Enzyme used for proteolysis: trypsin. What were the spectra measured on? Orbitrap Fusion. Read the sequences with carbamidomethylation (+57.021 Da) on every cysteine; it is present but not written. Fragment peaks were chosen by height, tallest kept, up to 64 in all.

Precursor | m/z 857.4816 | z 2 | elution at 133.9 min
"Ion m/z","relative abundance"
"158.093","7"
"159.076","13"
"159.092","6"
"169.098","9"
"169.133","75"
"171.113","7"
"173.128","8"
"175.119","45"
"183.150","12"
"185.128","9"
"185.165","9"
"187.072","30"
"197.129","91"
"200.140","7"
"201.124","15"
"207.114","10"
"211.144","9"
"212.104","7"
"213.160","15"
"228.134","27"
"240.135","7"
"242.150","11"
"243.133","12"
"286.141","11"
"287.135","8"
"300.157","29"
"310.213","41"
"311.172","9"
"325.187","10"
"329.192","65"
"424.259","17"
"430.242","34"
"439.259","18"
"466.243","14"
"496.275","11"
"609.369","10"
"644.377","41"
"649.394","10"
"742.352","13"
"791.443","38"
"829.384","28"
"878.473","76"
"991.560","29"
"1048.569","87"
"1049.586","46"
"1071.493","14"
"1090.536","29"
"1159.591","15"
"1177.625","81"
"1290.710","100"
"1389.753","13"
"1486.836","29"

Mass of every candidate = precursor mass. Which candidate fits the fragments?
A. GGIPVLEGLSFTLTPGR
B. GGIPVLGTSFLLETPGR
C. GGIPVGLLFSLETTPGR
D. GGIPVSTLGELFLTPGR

Choice A (GGIPVLEGLSFTLTPGR).

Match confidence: 99%
Fragment assignments: 158.093 = y1-NH3, 159.076 = EG-CO internal, 169.133 = PV-CO internal, 171.113 = GI internal, 173.128 = LS-CO internal, 175.119 = y1, 183.150 = IP-CO internal, 185.165 = VL-CO internal, 187.072 = EG internal, 197.129 = PV internal, 200.140 = a3, 201.124 = LS internal, 211.144 = IP internal, 213.160 = VL internal, 228.134 = b3, 243.133 = LE internal, 300.157 = LEG internal, 310.213 = IPV internal, 325.187 = b4, 329.192 = y3, 424.259 = b5, 430.242 = y4, 439.259 = PVLE internal, 496.275 = y9++, 644.377 = y6, 791.443 = y7, 878.473 = y8, 991.560 = y9, 1048.569 = y10, 1159.591 = y11-H2O, 1177.625 = y11, 1290.710 = y12, 1389.753 = y13, 1486.836 = y14